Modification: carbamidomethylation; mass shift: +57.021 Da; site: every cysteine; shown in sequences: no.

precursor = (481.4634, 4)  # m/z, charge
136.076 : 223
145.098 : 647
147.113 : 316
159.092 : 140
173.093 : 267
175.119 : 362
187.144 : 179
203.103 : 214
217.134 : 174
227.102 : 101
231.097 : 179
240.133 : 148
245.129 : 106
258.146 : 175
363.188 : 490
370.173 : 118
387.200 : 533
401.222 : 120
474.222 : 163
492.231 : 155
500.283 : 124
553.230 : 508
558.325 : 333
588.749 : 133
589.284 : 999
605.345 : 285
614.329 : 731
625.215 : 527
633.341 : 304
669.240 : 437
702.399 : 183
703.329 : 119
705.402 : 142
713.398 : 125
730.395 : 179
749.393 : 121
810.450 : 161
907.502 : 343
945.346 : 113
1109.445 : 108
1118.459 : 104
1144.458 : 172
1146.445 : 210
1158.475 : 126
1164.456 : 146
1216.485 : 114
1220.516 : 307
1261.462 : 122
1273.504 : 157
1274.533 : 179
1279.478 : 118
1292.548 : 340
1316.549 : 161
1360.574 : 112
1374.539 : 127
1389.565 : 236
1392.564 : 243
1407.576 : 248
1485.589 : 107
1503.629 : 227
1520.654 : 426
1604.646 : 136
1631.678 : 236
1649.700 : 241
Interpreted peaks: [(145.098, "a2"), (147.113, "y1"), (173.093, "b2"), (258.146, "y2-H2O"), (363.188, "y3"), (474.222, "y4-H2O"), (492.231, "y4"), (589.284, "y5"), (703.329, "y6"), (945.346, "b8"), (1220.516, "b10"), (1274.533, "y10-H2O"), (1292.548, "y10"), (1316.549, "b11-H2O"), (1389.565, "y11-H2O"), (1407.576, "y11"), (1503.629, "y12-NH3"), (1520.654, "y12"), (1631.678, "y13-H2O"), (1649.700, "y13")]
Plausible peptides:
#1 TATEIDFEFKNPESEK, carrying a calcium ion in place of two protons (+37.947 Da) at an undetermined site (highly likely, 90%)
Species: Sordaria macrospora | Measured neutral mass: 1921.824 Da

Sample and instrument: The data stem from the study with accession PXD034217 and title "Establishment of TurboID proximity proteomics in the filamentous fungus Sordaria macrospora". Sample organism: Sordaria macrospora. Conditions of this sample: material: mycelium; medium: Sordaria Westergaard's medium with 50 nM biotin and 40 mg/L arginine; time: 4 days growth; treatment: biotin boost 10 µM, 30 min; extract: biotin affinity purification (Strep-Tactin). Enzyme used for proteolysis: trypsin. Instrument: Q Exactive HF. Multiply charged fragments may be listed at their singly charged m/z, since the data were charge-deconvoluted.